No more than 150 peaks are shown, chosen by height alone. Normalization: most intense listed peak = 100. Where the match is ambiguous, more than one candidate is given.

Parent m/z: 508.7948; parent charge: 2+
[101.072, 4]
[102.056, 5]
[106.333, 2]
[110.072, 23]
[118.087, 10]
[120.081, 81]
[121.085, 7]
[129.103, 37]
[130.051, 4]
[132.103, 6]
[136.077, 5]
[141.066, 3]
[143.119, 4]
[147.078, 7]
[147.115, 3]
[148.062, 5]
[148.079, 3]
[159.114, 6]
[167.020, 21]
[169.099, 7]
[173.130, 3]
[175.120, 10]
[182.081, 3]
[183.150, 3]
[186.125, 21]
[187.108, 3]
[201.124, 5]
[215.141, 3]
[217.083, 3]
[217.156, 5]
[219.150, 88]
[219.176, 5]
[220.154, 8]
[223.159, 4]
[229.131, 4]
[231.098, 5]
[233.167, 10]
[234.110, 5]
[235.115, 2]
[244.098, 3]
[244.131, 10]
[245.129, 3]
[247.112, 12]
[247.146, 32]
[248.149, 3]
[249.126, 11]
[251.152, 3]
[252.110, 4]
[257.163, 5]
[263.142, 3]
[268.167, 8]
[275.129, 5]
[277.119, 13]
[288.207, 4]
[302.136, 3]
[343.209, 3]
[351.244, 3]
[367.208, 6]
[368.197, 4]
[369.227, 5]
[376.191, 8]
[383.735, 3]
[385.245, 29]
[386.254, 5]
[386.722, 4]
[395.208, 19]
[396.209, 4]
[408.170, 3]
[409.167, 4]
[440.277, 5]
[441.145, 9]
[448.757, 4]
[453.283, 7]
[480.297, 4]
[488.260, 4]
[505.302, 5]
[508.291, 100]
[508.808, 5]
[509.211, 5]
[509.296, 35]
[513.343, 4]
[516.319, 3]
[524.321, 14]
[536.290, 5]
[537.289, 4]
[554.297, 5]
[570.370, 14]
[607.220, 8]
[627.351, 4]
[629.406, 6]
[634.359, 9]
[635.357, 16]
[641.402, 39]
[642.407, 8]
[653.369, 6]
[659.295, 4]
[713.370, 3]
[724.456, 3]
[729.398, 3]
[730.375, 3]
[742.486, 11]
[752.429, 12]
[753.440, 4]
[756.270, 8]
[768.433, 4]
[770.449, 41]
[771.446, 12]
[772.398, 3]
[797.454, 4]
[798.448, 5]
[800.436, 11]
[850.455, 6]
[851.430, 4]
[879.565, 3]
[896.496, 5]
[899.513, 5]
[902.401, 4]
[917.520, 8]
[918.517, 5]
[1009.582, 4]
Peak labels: 118.087 [y1]; 217.156 [y2]; 385.245 [y4]; 513.343 [y5]; 570.370 [y6]; 641.402 [y7]; 770.449 [y8]; 917.520 [y9]; 247.146 [b2]; 376.191 [b3]; 729.398 [b7]; 800.436 [b8]; 899.513 [b9]; 752.429 [y8-H2O]; 229.131 [b2-H2O]; 219.150 [a2]; 169.099 [PA internal]; 186.125 [GK internal]; 249.126 [FE-CO internal]; 257.163 [AGK internal]; 268.167 [PAV internal]; 277.119 [FE internal]; 102.056 [Imm-E]; 120.081 [Imm-F]; 121.085 [Imm-F iso1]; 220.154 [a2 iso1]; 248.149 [b2 iso1]; 642.407 [y7 iso1]; 771.446 [y8 iso1]; 918.517 [y9 iso1]
Peptide candidates:
* VFEAGKPAVV | 99%
Theoretical neutral mass: 1015.5702 Da
Precursor error: +4.7 ppm
Bonds covered: 9 of 9
Termini: one end was not made by the enzyme
Order taken from the database: none

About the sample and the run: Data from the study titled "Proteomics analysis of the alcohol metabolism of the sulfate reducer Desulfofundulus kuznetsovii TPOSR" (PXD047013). Species: Desulfofundulus sp. TPOSR. Sample details: strain: TPOSR (DSM 110707); genome: GCF_011393055.1; material: cells; treatment: methanol (20 mM) as electron donor; time: mid-exponential phase. Proteins were cut into peptides with trypsin. Acquisition details: instrument Orbitrap Exploris 480, fragmentation HCD.